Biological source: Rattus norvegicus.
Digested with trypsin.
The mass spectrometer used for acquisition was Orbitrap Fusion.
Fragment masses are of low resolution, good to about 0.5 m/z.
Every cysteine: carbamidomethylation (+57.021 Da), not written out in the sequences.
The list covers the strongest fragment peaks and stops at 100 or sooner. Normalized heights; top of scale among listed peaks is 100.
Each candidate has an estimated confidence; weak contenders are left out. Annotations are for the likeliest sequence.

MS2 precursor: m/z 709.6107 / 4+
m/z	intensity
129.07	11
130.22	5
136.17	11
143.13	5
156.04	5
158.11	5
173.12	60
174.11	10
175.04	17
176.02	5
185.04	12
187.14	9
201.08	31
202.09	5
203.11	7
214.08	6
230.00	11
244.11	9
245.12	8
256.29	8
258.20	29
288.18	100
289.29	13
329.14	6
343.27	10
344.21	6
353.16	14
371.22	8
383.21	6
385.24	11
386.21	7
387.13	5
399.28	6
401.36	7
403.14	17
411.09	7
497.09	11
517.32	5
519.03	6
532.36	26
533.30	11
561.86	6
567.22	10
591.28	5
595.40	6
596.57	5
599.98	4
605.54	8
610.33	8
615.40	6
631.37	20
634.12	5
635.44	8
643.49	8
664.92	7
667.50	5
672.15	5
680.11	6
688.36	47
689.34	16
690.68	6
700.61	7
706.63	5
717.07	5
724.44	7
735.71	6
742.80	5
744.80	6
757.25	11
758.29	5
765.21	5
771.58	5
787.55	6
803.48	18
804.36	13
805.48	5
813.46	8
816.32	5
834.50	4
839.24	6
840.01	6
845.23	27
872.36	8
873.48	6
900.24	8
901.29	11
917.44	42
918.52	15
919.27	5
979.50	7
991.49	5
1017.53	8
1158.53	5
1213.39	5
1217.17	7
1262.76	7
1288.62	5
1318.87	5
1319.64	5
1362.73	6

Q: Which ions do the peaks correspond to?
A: y1 +R (175.04), y2 +L (288.18), y3 +D (403.14), y4 +E (532.36), y5 +V (631.37), y6 +G (688.36), y7 +D (803.48), y8 +N (917.44), b2 +SL (201.08), b3 +G (258.20), b4 +L (371.22), b6 +YG (591.28), b8 +KD (834.50), b11^2 +QKE (610.33), b15^2 (787.55), b16^2 +D (845.23), b23^2 (1217.17), y1-17 (158.11), y3-18 (385.24), b4-18 (353.16), a2 (173.12), a4 (343.27), immonium Y (136.17), y4+i (533.30), y6+i (689.34), y8+i (918.52)

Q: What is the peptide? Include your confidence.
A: SLGLYGKDQKEAALVDMVNDGVEDLR - very high, 99%

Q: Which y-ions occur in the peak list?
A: y1, y2, y3, y4, y5, y6, y7 and y8.

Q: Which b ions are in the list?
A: b2, b3, b4, b6, b8, b11, b15, b16 and b23.

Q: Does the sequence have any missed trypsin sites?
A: Yes: after K7 and K10 (2 in all).